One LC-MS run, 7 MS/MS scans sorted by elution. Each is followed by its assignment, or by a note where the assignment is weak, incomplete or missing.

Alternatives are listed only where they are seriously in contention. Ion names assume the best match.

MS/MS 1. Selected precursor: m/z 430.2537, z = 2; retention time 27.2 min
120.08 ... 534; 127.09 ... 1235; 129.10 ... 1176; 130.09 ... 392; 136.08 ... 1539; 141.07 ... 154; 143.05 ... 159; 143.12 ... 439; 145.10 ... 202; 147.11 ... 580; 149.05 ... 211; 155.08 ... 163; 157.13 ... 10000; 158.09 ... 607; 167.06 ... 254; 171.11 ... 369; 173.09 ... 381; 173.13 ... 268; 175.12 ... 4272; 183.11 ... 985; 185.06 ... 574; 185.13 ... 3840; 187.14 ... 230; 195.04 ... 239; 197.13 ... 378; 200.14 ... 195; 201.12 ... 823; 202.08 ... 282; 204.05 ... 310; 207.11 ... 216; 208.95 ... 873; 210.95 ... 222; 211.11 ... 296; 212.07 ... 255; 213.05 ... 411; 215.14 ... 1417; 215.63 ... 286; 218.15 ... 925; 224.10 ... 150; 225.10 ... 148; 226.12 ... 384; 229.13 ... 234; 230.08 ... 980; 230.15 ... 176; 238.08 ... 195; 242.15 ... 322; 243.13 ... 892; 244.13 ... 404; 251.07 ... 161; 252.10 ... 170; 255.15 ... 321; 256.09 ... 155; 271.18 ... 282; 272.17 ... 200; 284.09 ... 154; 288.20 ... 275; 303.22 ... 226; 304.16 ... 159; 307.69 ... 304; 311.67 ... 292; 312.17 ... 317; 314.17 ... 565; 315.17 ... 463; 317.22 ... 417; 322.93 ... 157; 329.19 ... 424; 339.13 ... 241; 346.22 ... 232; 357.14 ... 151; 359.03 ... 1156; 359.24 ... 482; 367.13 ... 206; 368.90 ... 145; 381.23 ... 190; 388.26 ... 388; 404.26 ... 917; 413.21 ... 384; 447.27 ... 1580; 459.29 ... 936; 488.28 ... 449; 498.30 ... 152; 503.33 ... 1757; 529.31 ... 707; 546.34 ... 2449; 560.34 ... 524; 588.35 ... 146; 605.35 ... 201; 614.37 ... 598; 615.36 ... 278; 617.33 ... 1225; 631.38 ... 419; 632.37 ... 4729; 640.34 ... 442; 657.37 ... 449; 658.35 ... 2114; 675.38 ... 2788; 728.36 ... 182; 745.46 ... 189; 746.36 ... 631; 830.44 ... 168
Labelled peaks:
- 175.12: y1 +R
- 346.22: y2 +K[Carbamyl]
- 447.27: y3 +T
- 546.34: y4 +V
- 675.38: y5 +E
- 185.13: b2 +AL
- 314.17: b3 +E
- 158.09: y1-NH3
- 329.19: y2-NH3
- 529.31: y4-NH3
- 657.37: y5-H2O
- 658.35: y5-NH3
- 157.13: a2
- 173.13: int. VT-CO
- 183.11: int. VT-H2O
- 201.12: int. VT
- 215.14: int. LE-CO
- 243.13: int. LE
Candidate peptides:
#1 ALEVTK[Carbamyl]R [90%]

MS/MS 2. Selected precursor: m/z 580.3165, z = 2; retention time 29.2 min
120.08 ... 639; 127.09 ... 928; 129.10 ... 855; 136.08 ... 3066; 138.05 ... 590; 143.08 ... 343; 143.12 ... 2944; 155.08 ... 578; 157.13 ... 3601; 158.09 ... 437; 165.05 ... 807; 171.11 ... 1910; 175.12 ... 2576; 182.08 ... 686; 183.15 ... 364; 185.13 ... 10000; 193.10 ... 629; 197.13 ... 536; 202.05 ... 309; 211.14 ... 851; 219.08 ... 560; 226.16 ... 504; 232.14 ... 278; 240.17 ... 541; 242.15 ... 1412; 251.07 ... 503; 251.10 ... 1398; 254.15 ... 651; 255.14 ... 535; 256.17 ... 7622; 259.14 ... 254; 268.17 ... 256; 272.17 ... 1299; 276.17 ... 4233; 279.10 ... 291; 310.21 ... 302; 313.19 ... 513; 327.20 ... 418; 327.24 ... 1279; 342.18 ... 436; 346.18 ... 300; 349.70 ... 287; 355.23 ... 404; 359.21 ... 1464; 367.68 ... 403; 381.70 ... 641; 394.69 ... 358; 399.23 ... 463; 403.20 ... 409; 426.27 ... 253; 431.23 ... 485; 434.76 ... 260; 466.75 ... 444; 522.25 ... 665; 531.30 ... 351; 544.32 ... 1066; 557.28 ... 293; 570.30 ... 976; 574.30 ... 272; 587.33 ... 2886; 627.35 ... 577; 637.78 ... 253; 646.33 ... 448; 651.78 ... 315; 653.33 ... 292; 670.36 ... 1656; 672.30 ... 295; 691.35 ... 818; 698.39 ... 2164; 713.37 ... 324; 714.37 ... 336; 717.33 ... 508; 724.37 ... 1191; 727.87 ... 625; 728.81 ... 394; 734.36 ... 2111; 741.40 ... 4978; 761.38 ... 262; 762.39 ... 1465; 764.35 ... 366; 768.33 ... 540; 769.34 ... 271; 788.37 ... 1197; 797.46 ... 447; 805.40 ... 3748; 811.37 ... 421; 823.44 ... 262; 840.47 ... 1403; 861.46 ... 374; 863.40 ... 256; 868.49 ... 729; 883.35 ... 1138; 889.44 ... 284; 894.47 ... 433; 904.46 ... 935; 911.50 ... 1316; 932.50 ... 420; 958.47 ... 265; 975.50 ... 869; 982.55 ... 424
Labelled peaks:
- 175.12: y1 +R
- 272.17: y2 +P
- 359.21: y3 +S
- 587.33: y5 +GK[Carbamyl]
- 734.36: y6 +M[Oxidation]
- 367.68: y6++
- 805.40: y7 +A
- 403.20: y7++
- 904.46: y8 +V
- 975.50: y9 +A
- 185.13: b2 +LA
- 256.17: b3 +A
- 355.23: b4 +V
- 426.27: b5 +A
- 158.09: y1-NH3
- 255.14: y2-NH3
- 342.18: y3-NH3
- 570.30: y5-NH3
- 670.36: y6-CH4SO
- 717.33: y6-NH3
- 741.40: y7-CH4SO
- 788.37: y7-NH3
- 394.69: y7-NH3++
- 840.47: y8-CH4SO
- 911.50: y9-CH4SO
- 958.47: y9-NH3
- 982.55: y10-CH4SO
- 157.13: a2
- 327.24: a4
- 143.08: int. AA
- 143.12: int. AV-CO
- 171.11: int. AV
- 219.08: int. AM[Oxidation]
- 242.15: int. AAV
- 259.14: int. K[Carbamyl]S
- 313.19: int. AAVA
Candidate peptides:
#1 LAAVAM[Oxidation]GK[Carbamyl]SPR [90%]

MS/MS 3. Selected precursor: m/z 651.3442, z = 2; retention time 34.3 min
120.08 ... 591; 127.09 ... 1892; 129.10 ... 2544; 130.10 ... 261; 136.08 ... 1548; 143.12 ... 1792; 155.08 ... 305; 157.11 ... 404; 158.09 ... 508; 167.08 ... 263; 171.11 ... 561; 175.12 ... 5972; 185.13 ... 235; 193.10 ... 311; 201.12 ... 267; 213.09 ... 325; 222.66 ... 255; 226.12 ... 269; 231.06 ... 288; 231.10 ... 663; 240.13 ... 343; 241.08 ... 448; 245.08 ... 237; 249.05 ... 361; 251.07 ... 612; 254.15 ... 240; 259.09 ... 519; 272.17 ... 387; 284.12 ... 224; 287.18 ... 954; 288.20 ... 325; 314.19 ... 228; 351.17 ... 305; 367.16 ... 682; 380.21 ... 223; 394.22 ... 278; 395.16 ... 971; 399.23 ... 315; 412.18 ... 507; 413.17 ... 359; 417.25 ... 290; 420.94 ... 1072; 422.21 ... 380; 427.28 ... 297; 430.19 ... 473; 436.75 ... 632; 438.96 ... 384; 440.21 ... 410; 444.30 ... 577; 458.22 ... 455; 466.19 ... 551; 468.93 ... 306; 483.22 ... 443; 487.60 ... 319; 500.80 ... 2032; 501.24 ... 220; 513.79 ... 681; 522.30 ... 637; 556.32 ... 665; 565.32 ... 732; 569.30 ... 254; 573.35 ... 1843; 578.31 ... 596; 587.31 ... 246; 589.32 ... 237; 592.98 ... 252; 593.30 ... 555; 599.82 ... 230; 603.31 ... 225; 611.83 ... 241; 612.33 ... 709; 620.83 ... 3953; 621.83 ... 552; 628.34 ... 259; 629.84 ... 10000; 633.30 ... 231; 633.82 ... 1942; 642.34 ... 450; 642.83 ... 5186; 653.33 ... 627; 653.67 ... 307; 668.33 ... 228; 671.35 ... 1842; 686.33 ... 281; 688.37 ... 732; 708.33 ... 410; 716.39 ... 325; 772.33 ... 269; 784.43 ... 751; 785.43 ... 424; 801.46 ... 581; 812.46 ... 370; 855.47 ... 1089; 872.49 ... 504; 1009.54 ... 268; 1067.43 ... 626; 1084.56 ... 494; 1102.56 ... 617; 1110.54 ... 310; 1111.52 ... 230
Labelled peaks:
- 175.12: y1 +R
- 444.30: y3 +IR
- 573.35: y4 +E
- 688.37: y5 +D
- 801.46: y6 +I
- 436.75: y7++ +A
- 522.30: y8++ +K[Carbamyl]
- 259.09: b2 +EE
- 430.19: b3 +K[Carbamyl]
- 501.24: b4 +A
- 157.11: y1-H2O
- 158.09: y1-NH3
- 314.19: y2-NH3
- 427.28: y3-NH3
- 556.32: y4-NH3
- 671.35: y5-NH3
- 784.43: y6-NH3
- 855.47: y7-NH3
- 513.79: y8-NH3++
- 578.31: y9-NH3++
- 241.08: b2-H2O
- 412.18: b3-H2O
- 413.17: b3-NH3
- 483.22: b4-H2O
- 1110.54: b9-NH3
- 231.10: a2
- 642.34: p-H2O++
- 642.83: p-NH3++
- 399.23: int. EIR
Candidate peptides:
#1 EEK[Carbamyl]AIDEIRR [90%]

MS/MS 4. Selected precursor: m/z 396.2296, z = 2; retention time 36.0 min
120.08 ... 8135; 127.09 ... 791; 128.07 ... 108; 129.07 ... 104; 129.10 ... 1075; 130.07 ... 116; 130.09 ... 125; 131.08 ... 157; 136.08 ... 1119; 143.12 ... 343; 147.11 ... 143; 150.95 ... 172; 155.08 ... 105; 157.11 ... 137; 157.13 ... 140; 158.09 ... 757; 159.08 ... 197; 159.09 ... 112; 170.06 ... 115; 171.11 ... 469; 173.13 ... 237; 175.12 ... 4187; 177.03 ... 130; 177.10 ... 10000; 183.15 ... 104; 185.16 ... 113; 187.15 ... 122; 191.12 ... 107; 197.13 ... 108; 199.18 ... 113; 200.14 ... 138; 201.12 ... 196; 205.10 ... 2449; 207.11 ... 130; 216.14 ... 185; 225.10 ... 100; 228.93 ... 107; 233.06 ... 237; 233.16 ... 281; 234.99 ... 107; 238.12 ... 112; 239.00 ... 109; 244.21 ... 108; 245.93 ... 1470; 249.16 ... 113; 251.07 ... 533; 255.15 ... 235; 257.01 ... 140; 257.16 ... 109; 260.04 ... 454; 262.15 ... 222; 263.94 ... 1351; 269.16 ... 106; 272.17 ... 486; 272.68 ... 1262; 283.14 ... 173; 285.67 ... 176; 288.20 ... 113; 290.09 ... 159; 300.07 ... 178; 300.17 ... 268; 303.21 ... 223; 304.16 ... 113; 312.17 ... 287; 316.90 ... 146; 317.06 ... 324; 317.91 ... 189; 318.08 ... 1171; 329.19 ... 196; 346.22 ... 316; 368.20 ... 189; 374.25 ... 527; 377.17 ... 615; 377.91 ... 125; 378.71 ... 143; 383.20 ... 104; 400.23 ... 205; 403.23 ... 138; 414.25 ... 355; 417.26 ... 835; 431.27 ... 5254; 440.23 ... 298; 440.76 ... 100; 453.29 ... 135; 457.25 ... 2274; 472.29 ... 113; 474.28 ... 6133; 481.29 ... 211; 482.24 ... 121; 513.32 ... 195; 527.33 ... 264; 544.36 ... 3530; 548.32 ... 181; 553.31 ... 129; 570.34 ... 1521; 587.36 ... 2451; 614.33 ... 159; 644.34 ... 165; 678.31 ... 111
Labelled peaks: -
Candidate peptides: unknown

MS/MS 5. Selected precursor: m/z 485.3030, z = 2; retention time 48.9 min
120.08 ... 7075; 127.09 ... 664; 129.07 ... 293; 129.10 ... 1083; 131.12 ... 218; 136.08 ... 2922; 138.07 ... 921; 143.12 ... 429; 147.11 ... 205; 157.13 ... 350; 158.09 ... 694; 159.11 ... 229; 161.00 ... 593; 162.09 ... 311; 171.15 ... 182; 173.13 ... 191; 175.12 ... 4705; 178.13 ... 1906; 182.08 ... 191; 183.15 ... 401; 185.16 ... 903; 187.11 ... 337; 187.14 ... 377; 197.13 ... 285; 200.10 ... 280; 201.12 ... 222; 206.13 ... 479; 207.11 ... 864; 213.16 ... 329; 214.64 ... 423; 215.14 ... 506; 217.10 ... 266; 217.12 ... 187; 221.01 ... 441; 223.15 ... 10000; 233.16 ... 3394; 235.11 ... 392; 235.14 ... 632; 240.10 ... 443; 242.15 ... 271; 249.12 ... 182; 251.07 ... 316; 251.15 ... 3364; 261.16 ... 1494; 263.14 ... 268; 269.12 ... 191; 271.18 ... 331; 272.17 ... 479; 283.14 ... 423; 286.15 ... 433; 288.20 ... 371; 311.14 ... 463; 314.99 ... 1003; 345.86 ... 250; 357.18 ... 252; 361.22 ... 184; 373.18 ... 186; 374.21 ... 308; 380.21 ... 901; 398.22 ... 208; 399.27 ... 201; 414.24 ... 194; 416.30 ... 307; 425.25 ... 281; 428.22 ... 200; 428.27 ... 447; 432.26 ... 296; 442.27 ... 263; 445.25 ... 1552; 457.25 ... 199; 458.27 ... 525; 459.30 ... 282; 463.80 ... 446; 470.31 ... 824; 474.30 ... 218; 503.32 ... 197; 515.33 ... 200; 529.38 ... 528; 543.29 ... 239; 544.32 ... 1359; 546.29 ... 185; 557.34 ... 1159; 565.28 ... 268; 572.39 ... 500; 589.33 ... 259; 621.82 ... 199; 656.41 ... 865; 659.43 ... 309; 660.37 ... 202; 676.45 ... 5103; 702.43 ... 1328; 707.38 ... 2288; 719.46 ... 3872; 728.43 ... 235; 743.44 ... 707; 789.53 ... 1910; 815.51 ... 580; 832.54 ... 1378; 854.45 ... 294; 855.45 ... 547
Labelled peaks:
- 175.12: y1 +R
- 288.20: y2 +L
- 459.30: y3 +K[Carbamyl]
- 572.39: y4 +I
- 719.46: y5 +F
- 832.54: y6 +I
- 251.15: b2 +HI
- 398.22: b3 +F
- 158.09: y1-NH3
- 271.18: y2-NH3
- 442.27: y3-NH3
- 702.43: y5-NH3
- 815.51: y6-NH3
- 380.21: b3-H2O
- 223.15: a2
- 233.16: int. IF-CO
- 261.16: int. IF
- 432.26: int. FIK[Carbamyl]
- 120.08: immonium F
Candidate peptides:
#1 HIFIK[Carbamyl]LR [90%]

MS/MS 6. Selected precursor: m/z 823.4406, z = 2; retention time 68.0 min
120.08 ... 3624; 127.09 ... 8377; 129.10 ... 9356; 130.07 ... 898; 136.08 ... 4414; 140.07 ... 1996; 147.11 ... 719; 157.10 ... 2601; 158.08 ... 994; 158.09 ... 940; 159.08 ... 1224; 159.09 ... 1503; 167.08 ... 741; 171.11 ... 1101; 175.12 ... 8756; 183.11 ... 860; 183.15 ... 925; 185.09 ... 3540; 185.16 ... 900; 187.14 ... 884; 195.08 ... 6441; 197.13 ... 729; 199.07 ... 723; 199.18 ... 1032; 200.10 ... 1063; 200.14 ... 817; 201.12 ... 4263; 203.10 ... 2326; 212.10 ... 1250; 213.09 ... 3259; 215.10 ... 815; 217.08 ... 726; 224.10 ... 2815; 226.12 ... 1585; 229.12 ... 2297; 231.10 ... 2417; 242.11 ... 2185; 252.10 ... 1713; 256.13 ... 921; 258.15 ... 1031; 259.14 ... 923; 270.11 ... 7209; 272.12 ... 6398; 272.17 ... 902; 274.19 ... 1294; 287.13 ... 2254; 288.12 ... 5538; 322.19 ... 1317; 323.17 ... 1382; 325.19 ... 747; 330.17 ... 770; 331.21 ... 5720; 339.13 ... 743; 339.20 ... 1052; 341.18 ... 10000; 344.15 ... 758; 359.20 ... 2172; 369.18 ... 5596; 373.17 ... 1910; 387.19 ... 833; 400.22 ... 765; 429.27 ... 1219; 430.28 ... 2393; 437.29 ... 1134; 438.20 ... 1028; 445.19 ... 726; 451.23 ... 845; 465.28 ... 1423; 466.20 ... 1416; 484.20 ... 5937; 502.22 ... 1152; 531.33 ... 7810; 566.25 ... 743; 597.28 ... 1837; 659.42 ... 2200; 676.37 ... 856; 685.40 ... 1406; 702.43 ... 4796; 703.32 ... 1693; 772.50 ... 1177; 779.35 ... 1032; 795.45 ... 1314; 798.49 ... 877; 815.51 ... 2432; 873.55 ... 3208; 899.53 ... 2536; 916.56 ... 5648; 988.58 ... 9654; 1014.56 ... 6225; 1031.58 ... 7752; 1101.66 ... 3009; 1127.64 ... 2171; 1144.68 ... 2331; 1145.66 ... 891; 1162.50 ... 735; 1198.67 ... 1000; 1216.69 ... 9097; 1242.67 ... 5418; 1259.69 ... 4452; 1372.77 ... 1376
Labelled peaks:
- 175.12: y1 +R
- 274.19: y2 +V
- 331.21: y3 +G
- 430.28: y4 +V
- 531.33: y5 +T
- 702.43: y6 +K[Carbamyl]
- 815.51: y7 +L
- 916.56: y8 +T
- 1031.58: y9 +D
- 1144.68: y10 +I
- 1259.69: y11 +D
- 231.10: b2 +ET
- 288.12: b3 +G
- 387.19: b4 +V
- 502.22: b5 +D
- 158.09: y1-NH3
- 685.40: y6-NH3
- 798.49: y7-NH3
- 899.53: y8-NH3
- 1014.56: y9-NH3
- 1127.64: y10-NH3
- 1242.67: y11-NH3
- 213.09: b2-H2O
- 270.11: b3-H2O
- 369.18: b4-H2O
- 484.20: b5-H2O
- 597.28: b6-H2O
- 203.10: a2
- 129.10: int. GV-CO
- 157.10: int. GV
- 159.08: int. TG
- 183.11: int. TV-H2O
- 199.07: int. DT-H2O
- 201.12: int. TV
- 215.10: int. VD
- 217.08: int. DT
- 229.12: int. DI
- 258.15: int. TGV
- 272.12: int. GVD
- 330.17: int. IDT
- 344.15: int. DID
- 373.17: int. TGVD
- 445.19: int. DIDT
Candidate peptides:
#1 ETGVDIDTLK[Carbamyl]TVGVR [90%]

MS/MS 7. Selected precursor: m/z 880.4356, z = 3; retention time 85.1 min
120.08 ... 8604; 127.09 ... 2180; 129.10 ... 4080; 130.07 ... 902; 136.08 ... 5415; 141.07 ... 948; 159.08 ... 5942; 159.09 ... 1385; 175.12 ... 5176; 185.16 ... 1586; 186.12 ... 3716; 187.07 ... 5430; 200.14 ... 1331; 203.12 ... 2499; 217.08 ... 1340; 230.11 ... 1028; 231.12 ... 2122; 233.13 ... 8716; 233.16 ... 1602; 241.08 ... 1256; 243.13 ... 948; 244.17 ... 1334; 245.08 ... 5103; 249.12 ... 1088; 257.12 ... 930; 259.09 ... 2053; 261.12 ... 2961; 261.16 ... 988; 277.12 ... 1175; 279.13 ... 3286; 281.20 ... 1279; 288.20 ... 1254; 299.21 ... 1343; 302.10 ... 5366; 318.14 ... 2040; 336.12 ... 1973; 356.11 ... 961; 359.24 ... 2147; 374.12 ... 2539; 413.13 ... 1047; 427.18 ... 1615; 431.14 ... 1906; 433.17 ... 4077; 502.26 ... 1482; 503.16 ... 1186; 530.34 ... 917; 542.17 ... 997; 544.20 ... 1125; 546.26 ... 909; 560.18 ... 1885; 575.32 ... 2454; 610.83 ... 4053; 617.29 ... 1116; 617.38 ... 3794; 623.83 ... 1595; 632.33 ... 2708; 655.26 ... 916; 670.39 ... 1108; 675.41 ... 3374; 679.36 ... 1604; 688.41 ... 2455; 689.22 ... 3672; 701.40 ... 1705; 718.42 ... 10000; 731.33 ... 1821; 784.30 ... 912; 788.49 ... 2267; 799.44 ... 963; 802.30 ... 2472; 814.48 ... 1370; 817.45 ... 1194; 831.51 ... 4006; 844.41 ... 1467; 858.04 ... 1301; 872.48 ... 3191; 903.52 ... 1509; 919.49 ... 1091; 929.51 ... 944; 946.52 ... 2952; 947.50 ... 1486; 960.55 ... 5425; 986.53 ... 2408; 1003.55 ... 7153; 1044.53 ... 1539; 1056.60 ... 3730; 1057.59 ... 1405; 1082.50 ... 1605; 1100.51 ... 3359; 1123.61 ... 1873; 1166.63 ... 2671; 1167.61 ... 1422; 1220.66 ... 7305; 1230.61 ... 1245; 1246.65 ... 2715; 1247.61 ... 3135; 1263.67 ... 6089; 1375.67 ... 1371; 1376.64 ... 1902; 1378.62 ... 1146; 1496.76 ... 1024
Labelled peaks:
- 175.12: y1 +R
- 288.20: y2 +L
- 359.24: y3 +A
- 530.34: y4 +K[Carbamyl]
- 617.38: y5 +S
- 718.42: y6 +T
- 831.51: y7 +I
- 946.52: y8 +D
- 1003.55: y9 +G
- 1166.63: y10 +Y
- 1263.67: y11 +P
- 632.33: y11++
- 919.49: y16++
- 187.07: b2 +DA
- 302.10: b3 +D
- 431.14: b4 +E
- 560.18: b5 +E
- 689.22: b6 +E
- 802.30: b7 +L
- 1100.51: b10 +GKL
- 1376.64: b12 +FE
- 701.40: y6-NH3
- 814.48: y7-NH3
- 929.51: y8-NH3
- 986.53: y9-NH3
- 1246.65: y11-NH3
- 623.83: y11-NH3++
- 1375.67: y12-NH3
- 413.13: b4-H2O
- 542.17: b5-H2O
- 784.30: b7-H2O
- 1082.50: b10-H2O
- 159.08: a2
- 186.12: int. GK
- 217.08: int. DE-CO
- 233.13: int. PY-CO
- 233.16: int. LF-CO
- 241.08: int. EE-H2O
- 243.13: int. EL
- 245.08: int. DE
- 249.12: int. FE-CO
- 259.09: int. EE
- 261.12: int. PY
- 261.16: int. LF
- 277.12: int. FE
- 299.21: int. LGK
- 318.14: int. PYG
- 336.12: int. YGD
- 356.11: int. DEE-H2O
- 374.12: int. DEE
- 433.17: int. PYGD
- 503.16: int. DEEE
- 546.26: int. PYGDI
- 120.08: immonium F
- 136.08: immonium Y
Candidate peptides:
#1 DADEEELGKLFEPYGDITSK[Carbamyl]ALR [90%]

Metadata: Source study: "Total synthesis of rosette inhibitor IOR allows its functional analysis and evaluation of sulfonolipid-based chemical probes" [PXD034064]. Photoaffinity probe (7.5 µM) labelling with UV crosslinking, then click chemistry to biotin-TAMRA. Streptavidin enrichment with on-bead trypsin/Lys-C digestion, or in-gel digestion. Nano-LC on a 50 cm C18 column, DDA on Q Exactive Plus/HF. Cleavage enzyme: trypsin.